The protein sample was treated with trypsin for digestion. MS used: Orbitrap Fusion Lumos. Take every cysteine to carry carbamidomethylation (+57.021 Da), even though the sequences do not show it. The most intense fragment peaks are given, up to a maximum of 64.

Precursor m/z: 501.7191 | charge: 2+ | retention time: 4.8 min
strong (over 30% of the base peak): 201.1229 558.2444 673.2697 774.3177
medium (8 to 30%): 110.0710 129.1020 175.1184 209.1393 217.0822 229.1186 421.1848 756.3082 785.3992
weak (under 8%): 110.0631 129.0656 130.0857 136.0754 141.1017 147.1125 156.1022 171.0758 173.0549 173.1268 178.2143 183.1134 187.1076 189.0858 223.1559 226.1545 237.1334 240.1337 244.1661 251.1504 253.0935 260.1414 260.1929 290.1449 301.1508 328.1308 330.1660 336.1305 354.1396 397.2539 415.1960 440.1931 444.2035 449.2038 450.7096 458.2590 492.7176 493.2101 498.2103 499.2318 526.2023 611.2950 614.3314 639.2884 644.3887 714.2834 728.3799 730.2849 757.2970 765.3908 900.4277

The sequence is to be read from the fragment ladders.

Precursor neutral mass is 1001.424 Da (m/z 501.7191, charge state 2+).

y series, C-terminal end first, starting from the mass of water plus a proton (19.018):
y1 175.1184: +156.1006 = R
y2 290.1449: +115.0265 = D
y3 421.1848: +131.0399 = M
y4 558.2444: +137.0596 = H
y5 673.2697: +115.0253 = D
y6 774.3177: +101.0480 = T
Last y -> MH+ (whole peptide): 228.11 = maybe D + L/I, or E + V, or M + P; order not shown

b ions: N-terminus first, starting mass one proton (1.007):
b2 229.1186: +228.1113 = maybe D + L/I, or E + V, or M + P; order not shown
b3 330.1660: +101.0474 = T

So far the sequence reads {228.1113}TDHMDR, with masses in place of the unread parts.

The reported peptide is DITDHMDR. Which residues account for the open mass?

DI weighs 228.111, for the gap of 228.1113.
Total: 1001.424 Da calculated, 1001.424 Da from the precursor.

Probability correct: 0.99
Peak annotations: 110.0710 = Imm-H, 175.1184 = y1, 189.0858 = TD-CO internal, 201.1229 = a2, 217.0822 = TD internal, 229.1186 = b2, 253.0935 = DH internal, 290.1449 = y2, 328.1308 = y5-H2O²⁺, 330.1660 = b3, 336.1305 = TDH-H2O internal, 354.1396 = TDH internal, 421.1848 = y3, 444.2035 = y7²⁺, 492.7176 = precursor-H2O²⁺, 558.2444 = y4, 673.2697 = y5, 756.3082 = y6-H2O, 757.2970 = y6-NH3, 774.3177 = y6